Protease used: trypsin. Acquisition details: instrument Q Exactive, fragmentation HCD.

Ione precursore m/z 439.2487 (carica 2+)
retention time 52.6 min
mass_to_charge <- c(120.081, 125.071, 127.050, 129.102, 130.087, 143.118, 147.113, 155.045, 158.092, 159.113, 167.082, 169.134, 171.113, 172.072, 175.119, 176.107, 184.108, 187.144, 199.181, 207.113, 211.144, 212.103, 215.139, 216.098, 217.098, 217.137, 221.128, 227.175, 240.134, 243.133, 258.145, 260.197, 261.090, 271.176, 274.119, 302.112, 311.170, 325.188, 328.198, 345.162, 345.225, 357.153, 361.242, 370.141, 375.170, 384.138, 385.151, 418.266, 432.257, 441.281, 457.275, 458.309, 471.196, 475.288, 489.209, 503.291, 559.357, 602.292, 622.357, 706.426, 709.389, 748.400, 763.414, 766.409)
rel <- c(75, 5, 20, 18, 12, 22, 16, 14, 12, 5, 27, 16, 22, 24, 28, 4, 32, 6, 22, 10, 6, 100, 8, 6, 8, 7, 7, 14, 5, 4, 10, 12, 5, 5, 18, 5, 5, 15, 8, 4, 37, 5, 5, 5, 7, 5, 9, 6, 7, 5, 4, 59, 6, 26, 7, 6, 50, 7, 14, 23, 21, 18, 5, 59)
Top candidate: GNFTLGIR
Certainty: 99%
Modifications: none
Chemical formula: C39H64N12O11
Theoretical neutral mass: 876.4818 Da
Mass error: +1.2 ppm
Matched intensity: 33%
Annotated peaks:
120.081  Imm-F
155.045  b2-NH3+
158.092  y1-NH3+
172.072  b2+
175.119  y1+
271.176  y2-NH3+
302.112  b3-NH3+
328.198  y3-NH3+
345.225  y3+
441.281  y4-NH3+
458.309  y4+
559.357  y5+
706.426  y6+